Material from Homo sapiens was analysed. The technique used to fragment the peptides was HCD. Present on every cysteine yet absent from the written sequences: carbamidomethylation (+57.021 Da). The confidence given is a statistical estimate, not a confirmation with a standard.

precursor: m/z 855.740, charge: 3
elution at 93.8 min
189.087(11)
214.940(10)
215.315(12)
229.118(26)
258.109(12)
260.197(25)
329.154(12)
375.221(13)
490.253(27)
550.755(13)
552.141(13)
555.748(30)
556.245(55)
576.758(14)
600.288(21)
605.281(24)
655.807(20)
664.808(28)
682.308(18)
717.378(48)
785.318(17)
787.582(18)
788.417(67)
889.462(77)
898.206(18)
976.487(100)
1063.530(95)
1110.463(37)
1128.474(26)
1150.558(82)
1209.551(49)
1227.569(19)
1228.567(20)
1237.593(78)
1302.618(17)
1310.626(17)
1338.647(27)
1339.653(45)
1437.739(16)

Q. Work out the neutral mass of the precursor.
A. The neutral mass is 2564.198 Da, from (m/z − 1.00728) × 3.

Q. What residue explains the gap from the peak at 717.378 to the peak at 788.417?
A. Peak-to-peak difference 71.039; matches alanine (A), residue mass 71.037.

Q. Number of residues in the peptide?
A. The peptide is 25 residues long.

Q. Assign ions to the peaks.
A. y(2) +LK (260.197) | y(3) +D (375.221) | y(4) +D (490.253) | y(6) +NI (717.378) | y(7) +A (788.417) | y(8) +T (889.462) | y(9) +S (976.487) | y(10) +S (1063.530) | y(11) +S (1150.558) | y(12) +S (1237.593) | y(13) +T (1338.647) | b(2) +LD (229.118) | b(12) (1227.569) | b(13)²⁺ +T (664.808) | b(11)-H2O²⁺ (555.748) | b(12)-H2O (1209.551) | b(12)-H2O²⁺ (605.281) | b(13)-H2O²⁺ (655.807) | TS internal (189.087) | b(12) M+1 (1228.567) | y(13) M+1 (1339.653)

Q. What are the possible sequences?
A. LDSNQTHSSGTVTSSSSTANIDDLK
Assignment confidence: confident, 99%

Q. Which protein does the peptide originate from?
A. Cytoskeleton-associated protein 5 (CKAP5, Q14008), residues 1997 to 2021.

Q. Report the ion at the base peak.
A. The m/z 976.487 peak is y(9), meaning the last 9 residues (STANIDDLK), charge 1+.